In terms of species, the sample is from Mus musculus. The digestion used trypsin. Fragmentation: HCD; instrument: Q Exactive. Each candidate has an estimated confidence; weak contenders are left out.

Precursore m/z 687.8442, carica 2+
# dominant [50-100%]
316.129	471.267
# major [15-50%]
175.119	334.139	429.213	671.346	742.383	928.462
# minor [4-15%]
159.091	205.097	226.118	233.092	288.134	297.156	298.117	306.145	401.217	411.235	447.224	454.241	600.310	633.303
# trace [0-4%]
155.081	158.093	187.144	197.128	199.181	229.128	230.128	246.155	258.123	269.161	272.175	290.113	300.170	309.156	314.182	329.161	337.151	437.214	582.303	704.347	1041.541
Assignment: [+27.9949]-GFTLWAAEPGAAR
Confidence in the match: 0.90
Modifications: formylation on the N-terminus
Molecular formula: C63H91N17O18
Precursor mass error: +0.8 ppm
Explained intensity: 91%
Bonds covered: 9 of 12
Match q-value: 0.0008
Source protein: Alpha-1-syntrophin (Snta1, Q61234)
Residues: 428-440
Precursor neutral mass: 1373.674 Da
Order not fixed by the main ion series: G1-F2, P9-A11
Marked peaks:
PG internal	155.081
y1-NH3	158.093
imm. W	159.091
y1	175.119
a2	205.097
PGA internal	226.118
y2-NH3	229.128
WA-CO internal	230.128
b2	233.092
y2	246.155
WA internal	258.123
PGAA internal	297.156
y3-NH3	300.170
a3	306.145
b3-H2O	316.129
WAA internal	329.161
b3	334.139
TLW internal	401.217
b4-H2O	429.213
b4	447.224
y5-NH3	454.241
y5	471.267
y6-H2O	582.303
y6	600.310
b5	633.303
y7	671.346
y8	742.383
y9	928.462
y10	1041.541